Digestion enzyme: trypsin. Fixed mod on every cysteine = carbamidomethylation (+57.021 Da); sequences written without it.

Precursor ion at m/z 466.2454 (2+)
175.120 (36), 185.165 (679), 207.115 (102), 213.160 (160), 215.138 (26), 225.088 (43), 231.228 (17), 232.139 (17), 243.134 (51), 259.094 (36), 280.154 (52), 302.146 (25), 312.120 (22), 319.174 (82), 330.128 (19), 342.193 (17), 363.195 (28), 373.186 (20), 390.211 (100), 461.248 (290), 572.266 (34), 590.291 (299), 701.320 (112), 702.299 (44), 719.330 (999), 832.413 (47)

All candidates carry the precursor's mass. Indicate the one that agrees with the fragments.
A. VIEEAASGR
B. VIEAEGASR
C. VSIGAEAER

VIEEAASGR, candidate A.

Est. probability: 0.99
Ions assigned: 175.120 (y1), 185.165 (a2), 213.160 (b2), 215.138 (int. IE-CO), 232.139 (y2), 243.134 (int. IE), 259.094 (int. EE), 302.146 (y3-NH3), 319.174 (y3), 373.186 (y4-NH3), 390.211 (y4), 461.248 (y5), 590.291 (y6), 701.320 (y7-H2O), 719.330 (y7), 832.413 (y8)